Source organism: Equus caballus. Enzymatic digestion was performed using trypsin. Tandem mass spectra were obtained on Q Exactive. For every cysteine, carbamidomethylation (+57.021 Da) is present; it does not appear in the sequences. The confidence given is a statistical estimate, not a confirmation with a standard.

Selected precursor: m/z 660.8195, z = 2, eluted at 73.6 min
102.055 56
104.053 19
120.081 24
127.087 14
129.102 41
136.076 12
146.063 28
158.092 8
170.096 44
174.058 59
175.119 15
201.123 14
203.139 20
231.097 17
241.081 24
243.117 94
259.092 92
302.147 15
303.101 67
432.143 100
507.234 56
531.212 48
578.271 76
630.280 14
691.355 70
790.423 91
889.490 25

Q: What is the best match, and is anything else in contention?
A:
#1 (+42.01)-MEEVVIAGMSGR (prob. 0.99)

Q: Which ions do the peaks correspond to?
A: y_1+ 175.12 | y_5+ 507.23 | y_6+ 578.27 | y_7+ 691.36 | y_8+ 790.42 | y_9+ 889.49 | b_1+ 174.06 | b_2+ 303.10 | b_3+ 432.14 | b_4+ 531.21 | b_5+ 630.28 | y_1-NH3+ 158.09 | y_3-NH3+ 302.15 | a_1+ 146.06 | int(EE-CO) 231.10 | int(EE-H2O) 241.08 | int(EE) 259.09 | imm. E 102.06 | imm. M 104.05

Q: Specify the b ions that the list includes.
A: b1, b2, b3, b4 and b5.

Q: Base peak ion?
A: m/z 432.143 corresponds to b_3+, i.e. the first 3 residues (MEE), charge 1+.

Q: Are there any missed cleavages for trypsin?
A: No missed cleavages.